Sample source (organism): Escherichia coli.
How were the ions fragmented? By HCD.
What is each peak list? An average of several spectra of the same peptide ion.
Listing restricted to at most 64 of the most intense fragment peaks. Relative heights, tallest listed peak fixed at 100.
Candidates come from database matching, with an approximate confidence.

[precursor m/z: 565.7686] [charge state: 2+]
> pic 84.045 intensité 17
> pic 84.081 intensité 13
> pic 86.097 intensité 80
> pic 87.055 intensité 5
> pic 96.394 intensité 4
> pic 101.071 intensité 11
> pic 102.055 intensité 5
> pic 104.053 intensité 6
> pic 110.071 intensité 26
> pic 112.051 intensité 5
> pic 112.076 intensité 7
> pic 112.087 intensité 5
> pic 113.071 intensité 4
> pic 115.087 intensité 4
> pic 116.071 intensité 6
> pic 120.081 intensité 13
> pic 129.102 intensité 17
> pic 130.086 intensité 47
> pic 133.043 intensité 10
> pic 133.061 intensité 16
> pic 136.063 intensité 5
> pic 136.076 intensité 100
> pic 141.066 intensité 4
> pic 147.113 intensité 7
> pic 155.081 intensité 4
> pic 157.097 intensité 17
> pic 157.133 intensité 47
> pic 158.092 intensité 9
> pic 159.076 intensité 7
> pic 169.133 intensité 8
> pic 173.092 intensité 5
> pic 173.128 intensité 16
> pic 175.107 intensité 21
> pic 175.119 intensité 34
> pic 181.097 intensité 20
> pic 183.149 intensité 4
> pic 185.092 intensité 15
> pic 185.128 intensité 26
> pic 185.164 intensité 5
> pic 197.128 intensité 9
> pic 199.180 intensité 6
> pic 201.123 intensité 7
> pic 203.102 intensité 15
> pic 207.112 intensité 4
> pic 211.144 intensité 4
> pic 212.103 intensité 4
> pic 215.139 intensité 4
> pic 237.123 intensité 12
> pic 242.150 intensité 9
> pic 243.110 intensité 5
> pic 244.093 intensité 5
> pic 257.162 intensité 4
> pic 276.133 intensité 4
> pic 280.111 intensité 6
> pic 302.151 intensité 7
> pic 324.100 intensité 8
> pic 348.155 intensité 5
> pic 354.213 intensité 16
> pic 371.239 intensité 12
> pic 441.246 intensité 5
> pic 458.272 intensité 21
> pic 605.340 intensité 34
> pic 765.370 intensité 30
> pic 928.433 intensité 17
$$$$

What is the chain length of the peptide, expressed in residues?
Residues: 9.

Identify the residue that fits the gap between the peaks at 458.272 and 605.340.
The step is 147.068; phenylalanine (F) has residue mass 147.068 and matches it.

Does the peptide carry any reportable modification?
Yes, record carbamidomethylation on C4.

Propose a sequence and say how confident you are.
1. TTYC[Carbamidomethyl]FSPVR - 0.99

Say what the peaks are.
112.087 -> imm(R-17) | 120.081 -> imm(F) | 133.043 -> imm(C(cam)) | 136.076 -> imm(Y) | 158.092 -> y1-17 | 175.107 -> a2 | 175.119 -> y1 | 185.092 -> b2-18 | 203.102 -> b2 | 257.162 -> y2-17 | 348.155 -> b3-18 | 354.213 -> y3-17 | 371.239 -> y3 | 441.246 -> y4-17 | 458.272 -> y4 | 605.340 -> y5 | 765.370 -> y6 | 928.433 -> y7

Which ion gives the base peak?
The peak at m/z 136.076 belongs to imm(Y), i.e. the immonium ion of tyrosine.

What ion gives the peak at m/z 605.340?
The peak at m/z 605.340 comes from y5, that is, the last 5 residues (FSPVR), charge 1+.

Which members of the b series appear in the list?
b2.

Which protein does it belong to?
Large ribosomal RNA subunit accumulation protein YceD (yceD, P0AB28), residues 86 to 94.